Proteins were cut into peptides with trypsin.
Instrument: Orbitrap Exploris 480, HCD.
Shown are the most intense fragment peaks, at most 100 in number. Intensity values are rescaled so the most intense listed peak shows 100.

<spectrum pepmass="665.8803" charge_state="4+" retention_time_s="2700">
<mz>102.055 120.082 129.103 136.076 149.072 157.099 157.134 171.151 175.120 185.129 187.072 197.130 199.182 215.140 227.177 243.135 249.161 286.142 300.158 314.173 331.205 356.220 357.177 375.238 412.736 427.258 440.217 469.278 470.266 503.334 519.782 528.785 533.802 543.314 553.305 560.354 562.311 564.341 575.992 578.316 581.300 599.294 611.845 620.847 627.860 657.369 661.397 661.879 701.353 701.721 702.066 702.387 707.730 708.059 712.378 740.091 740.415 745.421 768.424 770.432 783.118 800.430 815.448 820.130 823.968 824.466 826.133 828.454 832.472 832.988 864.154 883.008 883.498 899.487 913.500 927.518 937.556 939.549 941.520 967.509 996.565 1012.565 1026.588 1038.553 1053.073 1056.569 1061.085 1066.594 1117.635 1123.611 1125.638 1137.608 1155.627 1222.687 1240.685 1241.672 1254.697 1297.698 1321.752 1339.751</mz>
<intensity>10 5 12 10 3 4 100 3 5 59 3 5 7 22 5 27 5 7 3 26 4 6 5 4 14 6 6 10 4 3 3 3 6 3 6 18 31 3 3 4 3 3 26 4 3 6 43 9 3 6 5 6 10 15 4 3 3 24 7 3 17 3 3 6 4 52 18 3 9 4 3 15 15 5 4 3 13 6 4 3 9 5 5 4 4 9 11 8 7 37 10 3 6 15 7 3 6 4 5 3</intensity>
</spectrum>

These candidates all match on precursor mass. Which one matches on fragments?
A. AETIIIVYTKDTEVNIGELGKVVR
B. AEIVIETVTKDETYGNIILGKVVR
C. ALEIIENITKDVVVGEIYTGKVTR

Option C, ALEIIENITKDVVVGEIYTGKVTR. Matched b and y ions stand at 1 for A, 3 for B and 34 for C.

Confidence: 99%
Annotated peaks: 157.134 a(2) | 185.129 b(2) | 824.466 y(7) | 661.397 y(6) | 1123.611 y(10) | 562.311 y(10)^2 | 243.135 int(LE) | 314.173 b(3) | 611.845 y(11)^2 | 745.421 y(20)^3 | 215.140 int(IT) | 560.354 y(5) | 826.133 y(22)^3 | 783.118 y(21)^3 | 708.059 y(19)^3 M+1 | 1222.687 y(11) | 883.008 y(16)^2 | 412.736 y(7)^2 | 937.556 y(8) | 129.103 int(VG-CO) | 1061.085 y(19)^2 | 136.076 immonium Y | 102.055 immonium E | 469.278 y(8)^2 | 707.730 y(19)^3 | 832.472 y(15)^2 | 996.565 y(18)^2 | 1066.594 y(9) | 286.142 int(VGE) | 1117.635 y(20)^2 | 1240.685 b(11) | 768.424 y(14)^2 | 199.182 int(II-CO) | 427.258 b(4) | 533.802 y(9)^2 | 939.549 y(17)^2 | 356.220 int(LEI) | 553.305 y(10)-H2O^2 | 175.120 y(1) | 357.177 int(IEN) | 227.177 int(II) | 197.130 int(IT-H2O) | 1321.752 y(12) | 331.205 y(6)^2 | 375.238 y(3) | 620.847 b(11)^2 | 470.266 int(IIEN) | 823.968 y(15)-NH3^2 | 157.099 int(VG) | 503.334 y(4) | 187.072 int(GE) | 300.158 int(GEI) | 1339.751 b(12)